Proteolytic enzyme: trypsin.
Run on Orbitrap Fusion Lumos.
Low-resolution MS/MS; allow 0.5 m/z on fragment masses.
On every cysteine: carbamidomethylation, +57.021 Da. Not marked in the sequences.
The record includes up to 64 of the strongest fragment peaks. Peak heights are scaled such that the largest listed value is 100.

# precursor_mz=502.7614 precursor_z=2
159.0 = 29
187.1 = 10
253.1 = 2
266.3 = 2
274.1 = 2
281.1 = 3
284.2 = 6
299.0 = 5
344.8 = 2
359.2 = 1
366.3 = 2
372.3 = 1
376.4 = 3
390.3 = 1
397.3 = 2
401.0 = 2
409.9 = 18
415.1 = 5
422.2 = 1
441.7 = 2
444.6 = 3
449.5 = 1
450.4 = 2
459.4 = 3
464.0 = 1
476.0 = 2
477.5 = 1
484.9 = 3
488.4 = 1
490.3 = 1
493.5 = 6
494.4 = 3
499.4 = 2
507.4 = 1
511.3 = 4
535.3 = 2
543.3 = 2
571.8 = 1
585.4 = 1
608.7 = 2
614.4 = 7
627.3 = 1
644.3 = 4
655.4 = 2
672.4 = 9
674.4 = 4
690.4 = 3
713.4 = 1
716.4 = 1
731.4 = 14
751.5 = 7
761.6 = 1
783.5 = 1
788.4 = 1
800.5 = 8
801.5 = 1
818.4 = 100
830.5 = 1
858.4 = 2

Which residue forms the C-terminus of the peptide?
K, lysine.

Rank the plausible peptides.
SVSGYNLHK (prob. 99%)

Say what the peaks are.
159.0 is a2, 187.1 is b2, 266.3 is y2-H2O, 284.2 is y2, 366.3 is y6 2+, 409.9 is y7 2+, 459.4 is y8 2+, 511.3 is y4, 674.4 is y5, 731.4 is y6, 800.5 is y7-H2O, 801.5 is y7-H2O isotope, 818.4 is y7

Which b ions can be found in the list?
b2.